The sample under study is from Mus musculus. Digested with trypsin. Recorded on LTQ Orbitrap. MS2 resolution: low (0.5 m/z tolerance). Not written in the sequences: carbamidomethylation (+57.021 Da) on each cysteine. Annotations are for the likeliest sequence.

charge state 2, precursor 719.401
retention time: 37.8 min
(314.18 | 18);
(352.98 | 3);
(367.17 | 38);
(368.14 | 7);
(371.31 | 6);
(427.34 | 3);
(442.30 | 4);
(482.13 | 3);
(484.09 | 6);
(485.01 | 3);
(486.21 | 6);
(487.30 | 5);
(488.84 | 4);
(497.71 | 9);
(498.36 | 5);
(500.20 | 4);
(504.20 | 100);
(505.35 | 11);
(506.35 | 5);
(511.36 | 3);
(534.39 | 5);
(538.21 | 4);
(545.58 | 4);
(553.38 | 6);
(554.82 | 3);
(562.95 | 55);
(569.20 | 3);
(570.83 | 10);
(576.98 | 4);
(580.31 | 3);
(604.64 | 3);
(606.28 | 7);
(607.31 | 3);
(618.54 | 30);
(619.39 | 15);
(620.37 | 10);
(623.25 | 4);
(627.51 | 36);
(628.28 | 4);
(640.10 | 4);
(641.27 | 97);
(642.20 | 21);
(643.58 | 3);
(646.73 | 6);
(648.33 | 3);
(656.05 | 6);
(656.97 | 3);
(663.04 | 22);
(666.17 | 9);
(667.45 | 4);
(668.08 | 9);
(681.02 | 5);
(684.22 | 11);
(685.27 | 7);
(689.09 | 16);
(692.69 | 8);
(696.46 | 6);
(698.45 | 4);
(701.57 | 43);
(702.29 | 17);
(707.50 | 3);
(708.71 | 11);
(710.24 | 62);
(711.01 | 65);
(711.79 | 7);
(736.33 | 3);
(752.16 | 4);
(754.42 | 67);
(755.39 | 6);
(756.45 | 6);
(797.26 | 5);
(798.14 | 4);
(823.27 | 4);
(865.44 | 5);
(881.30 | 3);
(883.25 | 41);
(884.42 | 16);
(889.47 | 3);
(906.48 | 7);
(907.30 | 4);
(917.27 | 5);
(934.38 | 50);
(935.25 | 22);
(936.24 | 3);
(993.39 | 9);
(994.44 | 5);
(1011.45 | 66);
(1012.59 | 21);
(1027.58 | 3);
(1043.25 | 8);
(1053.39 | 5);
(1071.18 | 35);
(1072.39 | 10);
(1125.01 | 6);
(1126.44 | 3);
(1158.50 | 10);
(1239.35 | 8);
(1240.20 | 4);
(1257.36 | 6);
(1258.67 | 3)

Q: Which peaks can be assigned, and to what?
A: 367.17 -> y(3) +SVR(+6.02), 504.20 -> y(4) +H, 641.27 -> y(5) +H, 754.42 -> y(6) +L, 883.25 -> y(7) +E, 1011.45 -> y(8) +Q, 562.95 -> y(9)²⁺ +I, 627.51 -> y(10)²⁺ +E, 663.04 -> y(11)²⁺ +A, 314.18 -> b(3) +LAE, 684.22 -> b(6) +IQE, 797.26 -> b(7) +L, 934.38 -> b(8) +H, 1158.50 -> b(10) +HS, 486.21 -> y(4)-H2O, 623.25 -> y(5)-H2O, 736.33 -> y(6)-H2O, 865.44 -> y(7)-H2O, 993.39 -> y(8)-H2O, 538.21 -> b(5)-NH3, 666.17 -> b(6)-H2O, 1053.39 -> b(9)-H2O, 710.24 -> p-H2O²⁺, 368.14 -> y(3) 13C, 505.35 -> y(4) 13C, 642.20 -> y(5) 13C, 755.39 -> y(6) 13C, 884.42 -> y(7) 13C, 935.25 -> b(8) 13C, 1012.59 -> y(8) 13C

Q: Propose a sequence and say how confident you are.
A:
  LAEIQELHHSVR(+6.02) (very strong)

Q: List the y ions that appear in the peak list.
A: y3, y4, y5, y6, y7, y8, y9, y10 and y11.

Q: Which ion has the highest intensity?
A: Assignment for m/z 504.20: y(4), i.e. the last 4 residues (HSVR), charge 1+.

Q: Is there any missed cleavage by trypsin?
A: None were missed.

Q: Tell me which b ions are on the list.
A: b3, b6, b7, b8 and b10.